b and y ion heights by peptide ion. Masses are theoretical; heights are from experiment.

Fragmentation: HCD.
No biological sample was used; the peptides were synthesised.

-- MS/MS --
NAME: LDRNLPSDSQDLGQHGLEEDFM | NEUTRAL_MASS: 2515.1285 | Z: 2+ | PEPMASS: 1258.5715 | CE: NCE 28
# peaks
1) [1110.512, 100] [b20++]
2) [911.458, 52] [b8]
3) [1184.046, 46] [b21++]
4) [988.477, 37] [b18++]
5) [1241.576, 33] [b11]
6) [1052.998, 33] [b19++]
7) [1144.516, 32] [y20++]
8) [612.346, 29] [b5]
9) [977.403, 27] [y8]
10) [923.956, 26] [b17++]
11) [1275.567, 22] [y11]
12) [1605.685, 18] [y14]
13) [867.414, 15] [b16++]
14) [1539.740, 14] [b14]
15) [1162.483, 14] [y10]
16) [1676.799, 12] [b15]
17) [1354.660, 11] [b12]
18) [1126.549, 9] [b10]
19) [838.903, 8] [b15++]
20) [1411.681, 7] [b13]
21) [840.344, 6] [y7]
22) [1904.797, 5] [y17]
23) [499.262, 4] [b4]
24) [1390.594, 4] [y12]
25) [385.219, 3] [b3]
26) [998.490, 2] [b9]
27) [783.323, 2] [y6]

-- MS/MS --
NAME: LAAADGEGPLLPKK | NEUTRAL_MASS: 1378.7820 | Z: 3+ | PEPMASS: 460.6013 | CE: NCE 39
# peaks
1) [372.261, 100] [y3]
2) [185.128, 36] [b2]
3) [752.503, 22] [y7]
4) [485.345, 19] [y4]
5) [147.113, 18] [y1]
6) [275.208, 15] [y2]
7) [256.166, 11] [b3]
8) [938.567, 10] [y9]
9) [695.481, 9] [y6]
10) [1053.594, 9] [y10]
11) [598.429, 7] [y5]
12) [348.244, 6] [y6++]
13) [499.251, 4] [b6]
14) [442.230, 3] [b5]
15) [1124.631, 3] [y11]
16) [527.301, 3] [y10++]
17) [376.755, 3] [y7++]
18) [881.545, 2] [y8]
19) [469.787, 2] [y9++]
20) [327.203, 2] [b4]
21) [685.315, 2] [b8]
22) [562.819, 2] [y11++]
23) [628.294, 1] [b7]

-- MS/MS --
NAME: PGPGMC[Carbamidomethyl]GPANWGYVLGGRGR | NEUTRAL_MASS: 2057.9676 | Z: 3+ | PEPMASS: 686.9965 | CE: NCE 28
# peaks
1) [810.397, 100] [y15++]
2) [730.381, 77] [y14++]
3) [981.465, 44] [y19++]
4) [904.428, 44] [y17++]
5) [952.954, 31] [y18++]
6) [701.871, 25] [y13++]
7) [875.917, 23] [y16++]
8) [155.081, 21] [b2]
9) [440.196, 15] [b5]
10) [175.119, 10] [y1]
11) [309.156, 10] [b4]
12) [600.227, 8] [b6]
13) [615.369, 5] [y6]
14) [502.284, 4] [y5]
15) [560.804, 3] [y10++]
16) [617.826, 2] [y11++]

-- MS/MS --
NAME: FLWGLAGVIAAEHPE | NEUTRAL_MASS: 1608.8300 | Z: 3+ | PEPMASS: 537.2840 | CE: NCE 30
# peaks
1) [653.289, 100] [y6]
2) [582.252, 52] [y5]
3) [766.373, 40] [y7]
4) [844.472, 26] [b8]
5) [245.113, 26] [y2]
6) [745.403, 20] [b7]
7) [511.215, 18] [y4]
8) [382.172, 17] [y3]
9) [922.463, 11] [y9]
10) [383.690, 11] [y7++]
11) [617.345, 10] [b5]
12) [148.060, 10] [y1]
13) [504.261, 10] [b4]
14) [261.160, 8] [b2]
15) [688.382, 6] [b6]

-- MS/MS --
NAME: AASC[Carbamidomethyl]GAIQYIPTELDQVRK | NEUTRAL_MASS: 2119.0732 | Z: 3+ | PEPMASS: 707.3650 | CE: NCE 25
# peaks
1) [865.975, 100] [y15++]
2) [1085.595, 66] [y9]
3) [543.301, 57] [y9++]
4) [801.946, 55] [y13++]
5) [745.404, 51] [y12++]
6) [989.507, 45] [y17++]
7) [681.375, 31] [y11++]
8) [945.991, 30] [y16++]
9) [143.081, 29] [b2]
10) [837.465, 25] [y14++]
11) [922.409, 15] [b9]
12) [147.113, 13] [y1]
13) [599.843, 13] [y10++]
14) [230.114, 11] [b3]
15) [759.345, 11] [b8]
16) [518.203, 9] [b6]
17) [1035.493, 6] [b10]
18) [447.166, 6] [b5]
19) [390.144, 5] [b4]
20) [988.542, 4] [y8]
21) [758.452, 4] [y6]
22) [1198.679, 4] [y10]
23) [530.341, 4] [y4]

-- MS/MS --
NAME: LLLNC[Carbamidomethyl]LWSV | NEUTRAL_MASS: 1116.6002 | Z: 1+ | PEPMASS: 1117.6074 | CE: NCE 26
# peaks
1) [614.333, 100] [b5]
2) [913.496, 64] [b7]
3) [727.417, 58] [b6]
4) [1000.528, 39] [b8]
5) [454.302, 20] [b4]
6) [664.312, 13] [y5]
7) [891.439, 12] [y7]
8) [778.355, 12] [y6]
9) [227.175, 11] [b2]
10) [340.259, 10] [b3]
11) [391.198, 9] [y3]
12) [1004.523, 4] [y8]
13) [504.282, 4] [y4]

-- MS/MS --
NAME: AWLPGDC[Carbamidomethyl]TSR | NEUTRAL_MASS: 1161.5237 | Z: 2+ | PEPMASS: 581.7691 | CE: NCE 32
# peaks
1) [792.331, 100] [y7]
2) [258.124, 70] [b2]
3) [396.669, 50] [y7++]
4) [905.415, 13] [y8]
5) [695.278, 12] [y6]
6) [523.229, 9] [y4]
7) [453.211, 6] [y8++]
8) [371.208, 3] [b3]
9) [638.256, 3] [y5]
10) [175.119, 1] [y1]
11) [363.199, 1] [y3]
12) [262.151, 1] [y2]
13) [468.261, 1] [b4]

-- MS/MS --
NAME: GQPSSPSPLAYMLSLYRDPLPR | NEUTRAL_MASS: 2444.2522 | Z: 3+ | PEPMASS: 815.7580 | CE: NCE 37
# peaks
1) [482.309, 100] [y4]
2) [186.087, 10] [b2]
3) [995.035, 9] [y17++]
4) [1130.593, 7] [y20++]
5) [902.993, 7] [y15++]
6) [272.172, 6] [y2]
7) [1082.067, 6] [y19++]
8) [1038.551, 5] [y18++]
9) [175.119, 5] [y1]
10) [797.924, 4] [y13++]
11) [946.509, 3] [y16++]
12) [854.466, 2] [y14++]
13) [762.406, 2] [y12++]
14) [680.874, 1] [y11++]
15) [1116.616, 1] [y9]
16) [1523.804, 1] [y12]
17) [597.336, 1] [y5]
18) [615.354, 1] [y10++]
19) [916.500, 1] [y7]
20) [385.256, 1] [y3]
21) [457.204, 1] [b5]
22) [283.140, 1] [b3]